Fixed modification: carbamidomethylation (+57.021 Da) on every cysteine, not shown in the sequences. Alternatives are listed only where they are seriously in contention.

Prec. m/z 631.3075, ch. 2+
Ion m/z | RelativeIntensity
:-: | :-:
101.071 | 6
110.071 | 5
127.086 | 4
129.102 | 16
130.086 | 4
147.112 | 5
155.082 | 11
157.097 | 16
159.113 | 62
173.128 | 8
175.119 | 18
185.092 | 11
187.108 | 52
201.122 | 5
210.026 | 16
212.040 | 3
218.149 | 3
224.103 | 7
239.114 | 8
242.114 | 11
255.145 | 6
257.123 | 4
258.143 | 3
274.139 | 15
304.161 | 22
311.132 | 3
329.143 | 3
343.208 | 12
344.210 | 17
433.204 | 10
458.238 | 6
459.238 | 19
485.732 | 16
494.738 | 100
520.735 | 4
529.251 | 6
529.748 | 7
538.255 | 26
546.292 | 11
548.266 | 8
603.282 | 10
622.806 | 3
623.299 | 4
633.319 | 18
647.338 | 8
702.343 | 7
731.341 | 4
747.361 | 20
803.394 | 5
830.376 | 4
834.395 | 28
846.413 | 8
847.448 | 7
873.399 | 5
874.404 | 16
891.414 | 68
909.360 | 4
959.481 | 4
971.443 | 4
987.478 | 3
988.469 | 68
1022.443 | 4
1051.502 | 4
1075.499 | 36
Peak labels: 175.119 y(1); 304.161 y(2); 433.204 y(3); 546.292 y(4); 633.319 y(5); 747.361 y(6); 834.395 y(7); 891.414 y(8); 988.469 y(9); 494.738 y(9) 2+; 1075.499 y(10); 538.255 y(10) 2+; 187.108 b(2); 274.139 b(3); 873.399 y(8)-H2O; 971.443 y(9)-NH3; 485.732 y(9)-H2O 2+; 159.113 a(2); 127.086 PG-CO internal; 155.082 PG internal; 157.097 SP-CO internal; 173.128 SL-CO internal; 185.092 SP internal; 201.122 SL internal; 224.103 SPG-H2O internal; 242.114 SPG internal; 329.143 SPGS internal
Leading candidate: SVSPGSNSLEER, confident
Chemical formula: C50H84N16O22 | Bonds covered: 10 of 11 | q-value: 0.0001 | Source protein: Coatomer subunit alpha (DPMN_160863, A0A9D4ENX9)

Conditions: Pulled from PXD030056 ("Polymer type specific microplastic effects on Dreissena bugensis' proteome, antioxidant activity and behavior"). Organism: Dreissena rostriformis bugensis. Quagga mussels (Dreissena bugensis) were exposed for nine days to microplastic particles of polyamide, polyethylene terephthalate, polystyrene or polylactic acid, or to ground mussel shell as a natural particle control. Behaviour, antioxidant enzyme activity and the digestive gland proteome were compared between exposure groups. Digestive gland lysed in urea/thiourea/CHAPS buffer, sonicated, reduced, alkylated and trypsin-digested in solution; nano-LC on PepMap C18 (50 cm) with 170 min gradient; Q Exactive HF-X data-dependent acquisition, top 15. The sample: material: digestive gland. The protease here was trypsin. Spectra from Q Exactive HF-X.